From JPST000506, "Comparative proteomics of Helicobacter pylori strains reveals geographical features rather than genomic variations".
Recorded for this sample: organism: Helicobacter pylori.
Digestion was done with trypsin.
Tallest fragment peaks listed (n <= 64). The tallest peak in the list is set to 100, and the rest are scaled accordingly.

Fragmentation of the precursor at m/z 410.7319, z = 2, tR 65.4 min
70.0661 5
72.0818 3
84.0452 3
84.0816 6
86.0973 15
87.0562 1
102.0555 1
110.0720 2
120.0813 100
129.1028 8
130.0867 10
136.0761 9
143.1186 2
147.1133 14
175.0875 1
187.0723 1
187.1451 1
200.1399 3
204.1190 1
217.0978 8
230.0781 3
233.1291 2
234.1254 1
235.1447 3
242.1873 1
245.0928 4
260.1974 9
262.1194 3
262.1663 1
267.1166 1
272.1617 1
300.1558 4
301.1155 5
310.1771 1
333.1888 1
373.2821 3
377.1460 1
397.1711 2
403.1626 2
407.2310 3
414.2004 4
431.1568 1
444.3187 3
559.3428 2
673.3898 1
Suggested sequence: FNDALIK
Confidence: 0.75
Other contenders: FNDALLK (0.20)
Leucine and isoleucine cannot be told apart here.
Peak annotations for the leading candidate: 147.11 y1, 260.20 y2, 373.28 y3, 444.32 y4, 559.34 y5, 673.39 y6, 262.12 b2, 377.15 b3, 129.10 y1-H2O, 130.09 y1-NH3, 242.19 y2-H2O, 245.09 b2-NH3, 431.16 b4-NH3, 234.13 a2, 187.07 int(DA), 230.08 int(ND), 300.16 int(DAL), 301.12 int(NDA), 414.20 int(NDAL), 84.08 Imm-K-NH3, 86.10 Imm-L/I, 87.06 Imm-N, 120.08 Imm-F